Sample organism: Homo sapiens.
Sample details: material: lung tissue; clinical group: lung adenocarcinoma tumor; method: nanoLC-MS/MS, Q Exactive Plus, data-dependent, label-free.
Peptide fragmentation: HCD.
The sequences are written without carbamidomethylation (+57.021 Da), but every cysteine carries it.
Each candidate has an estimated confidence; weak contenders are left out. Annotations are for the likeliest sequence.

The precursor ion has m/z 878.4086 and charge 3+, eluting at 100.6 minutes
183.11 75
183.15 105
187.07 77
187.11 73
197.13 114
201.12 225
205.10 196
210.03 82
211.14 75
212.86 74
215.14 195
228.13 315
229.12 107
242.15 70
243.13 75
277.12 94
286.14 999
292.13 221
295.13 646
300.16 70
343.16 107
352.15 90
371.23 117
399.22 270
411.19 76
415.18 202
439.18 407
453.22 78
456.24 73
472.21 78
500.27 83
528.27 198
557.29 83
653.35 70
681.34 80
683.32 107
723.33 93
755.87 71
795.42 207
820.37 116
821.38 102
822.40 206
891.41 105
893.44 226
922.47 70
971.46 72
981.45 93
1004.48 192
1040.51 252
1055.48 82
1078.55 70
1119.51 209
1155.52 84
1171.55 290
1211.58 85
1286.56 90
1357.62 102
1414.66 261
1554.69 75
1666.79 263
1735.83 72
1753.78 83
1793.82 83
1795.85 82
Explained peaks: 295.13 y2 +FE; 352.15 y3 +G; 439.18 y4 +S; 683.32 y6 +MI; 820.37 y7 +H; 891.41 y8 +A; 1004.48 y9 +I; 1119.51 y10 +D; 286.14 b3 +GVE; 399.22 b4 +I; 528.27 b5 +E; 795.42 b8 +GPL; 277.12 y2-H2O; 1795.85 b17-H2O; 371.23 a4; 500.27 a5; 292.13 SGF internal; 300.16 IEG internal; 453.22 IAHM internal
What it could be:
* GVEIEGPLSTETN(+0.98)WDIAHMISGFE | probable, 90%
* GVEIEGPLSTETNWDIAHMISGFE isolated at M+1 | outside chance, 5%
The 1 Da shift has two readings: isotope or deamidation.
Formula: C116H173N27O41S
Explained intensity: 44%
Protein match: Proteasome subunit beta type-4 (PSMB4, P28070)
Taxon: Homo sapiens
Precursor neutral mass: 2632.204 Da
Order taken from the database: G1-E3, G6-L8, S9-W14, M19-I20, F23-E24